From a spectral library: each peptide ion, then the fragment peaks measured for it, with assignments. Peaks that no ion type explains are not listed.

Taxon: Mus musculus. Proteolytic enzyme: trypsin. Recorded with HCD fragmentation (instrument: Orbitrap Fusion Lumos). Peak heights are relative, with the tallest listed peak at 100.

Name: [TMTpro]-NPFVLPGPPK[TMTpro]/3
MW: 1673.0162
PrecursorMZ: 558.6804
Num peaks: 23
120.081 6 imm(F)
155.082 27 internal-PG
252.135 5 internal-PGP
274.691 28 y2++
305.215 7 tag ion
323.217 100 y3++
351.728 5 y4++
391.264 4 a1
400.255 22 y5++
419.259 100 b1
451.321 29 y1
456.797 3 y6++
516.312 9 b2
548.375 97 y2
635.386 16 a3
645.428 42 y3
663.381 75 b3
702.450 35 y4
734.455 18 a4
762.450 77 b4
799.503 41 y5
847.540 4 a5
875.534 26 b5
Estimated confidence: 0.99

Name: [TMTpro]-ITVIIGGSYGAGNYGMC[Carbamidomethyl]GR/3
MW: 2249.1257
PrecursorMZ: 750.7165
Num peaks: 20
136.076 58 imm(Y)
175.119 20 y1
305.214 58 tag ion
418.299 35 b1
501.337 11 b2-H2O
519.345 24 b2
580.233 31 y5
600.406 12 b3-H2O
618.416 95 b3
731.499 100 b4
743.297 13 y6
844.587 22 b5
857.338 11 y7
901.606 12 b6
914.362 48 y8
985.393 21 y9
1027.651 18 b8-H2O
1042.421 73 y10
1205.484 14 y11
1406.552 18 y14
Estimated confidence: 0.99

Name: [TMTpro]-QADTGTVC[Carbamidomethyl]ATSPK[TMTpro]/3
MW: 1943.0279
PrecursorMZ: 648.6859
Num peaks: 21
204.080 5 internal-C[Carbamidomethyl]A-CO
232.075 7 internal-C[Carbamidomethyl]A
274.690 25 y2++
305.214 8 tag ion
433.274 14 b1
451.320 29 y1
504.310 9 b2
548.374 100 y2
619.338 26 b3
635.406 22 y3
720.385 14 b4
736.454 14 y4
777.408 18 b5
807.491 5 y5
850.458 6 a6
860.445 38 b6-H2O
878.456 38 b6
949.523 7 a7
959.514 12 b7-H2O
967.526 6 y6
977.523 24 b7
Estimated confidence: 0.99

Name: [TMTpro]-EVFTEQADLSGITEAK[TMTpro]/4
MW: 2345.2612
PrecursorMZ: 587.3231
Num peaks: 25
102.055 18 imm(E)
120.081 42 imm(F)
201.124 8 internal-LS
203.103 18 internal-TE-CO
213.087 8 internal-TE-H2O
215.139 8 internal-IT
231.098 26 internal-TE
272.161 11 internal-GIT
305.215 14 tag ion
315.131 11 internal-QAD
359.193 11 internal-SGIT
434.258 34 b1
451.321 100 y1
505.332 7 a2
522.358 94 y2
533.327 73 b2
633.390 8 y3-H2O
651.401 32 y3
680.395 71 b3
752.449 37 y4
763.433 25 b4-H2O
781.443 35 b4
910.486 30 b5
1038.548 7 b6
1224.609 12 b8
Estimated confidence: 0.99

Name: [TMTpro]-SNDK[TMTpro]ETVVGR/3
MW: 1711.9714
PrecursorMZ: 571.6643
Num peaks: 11
175.119 100 y1
232.140 33 y2
305.214 36 tag ion
430.277 29 y4
527.314 38 b4++
531.325 76 y5
546.839 86 y7++
591.833 38 b5++
621.317 76 b3
642.358 65 b6++
691.894 49 b7++
Estimated confidence: 0.99